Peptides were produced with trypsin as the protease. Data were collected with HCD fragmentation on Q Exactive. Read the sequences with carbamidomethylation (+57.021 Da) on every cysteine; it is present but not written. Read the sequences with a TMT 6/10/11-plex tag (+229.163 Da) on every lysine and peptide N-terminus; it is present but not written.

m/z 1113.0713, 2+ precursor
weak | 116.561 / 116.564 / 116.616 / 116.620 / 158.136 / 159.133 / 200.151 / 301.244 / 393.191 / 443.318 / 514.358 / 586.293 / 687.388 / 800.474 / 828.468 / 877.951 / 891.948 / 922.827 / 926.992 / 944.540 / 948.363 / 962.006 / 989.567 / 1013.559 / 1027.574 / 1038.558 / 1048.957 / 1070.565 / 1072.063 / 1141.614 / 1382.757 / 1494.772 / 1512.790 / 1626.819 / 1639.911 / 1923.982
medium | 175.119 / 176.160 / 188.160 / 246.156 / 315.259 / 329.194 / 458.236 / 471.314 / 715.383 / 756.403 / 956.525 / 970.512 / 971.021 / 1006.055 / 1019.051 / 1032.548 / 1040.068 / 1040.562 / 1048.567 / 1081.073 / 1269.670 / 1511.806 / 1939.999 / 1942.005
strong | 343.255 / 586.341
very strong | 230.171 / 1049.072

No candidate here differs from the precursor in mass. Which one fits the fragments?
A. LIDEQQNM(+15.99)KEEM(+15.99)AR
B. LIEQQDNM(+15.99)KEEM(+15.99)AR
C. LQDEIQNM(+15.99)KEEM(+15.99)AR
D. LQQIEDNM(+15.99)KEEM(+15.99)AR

C, sequence LQDEIQNM(+15.99)KEEM(+15.99)AR.

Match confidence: confident
Peak labels: 175.119: y1; 230.171: intact tag; 246.156: y2; 315.259: a1; 329.194: y3-CH4SO; 343.255: b1; 393.191: y3; 443.318: a2; 458.236: y4-CH4SO; 471.314: b2; 586.341: b3; 687.388: a4; 715.383: b4; 800.474: a5; 828.468: b5; 944.540: y6-CH4SO; 956.525: b6; 1070.565: b7; 1081.073: prec-CH4SO²⁺; 1639.911: b10-CH4SO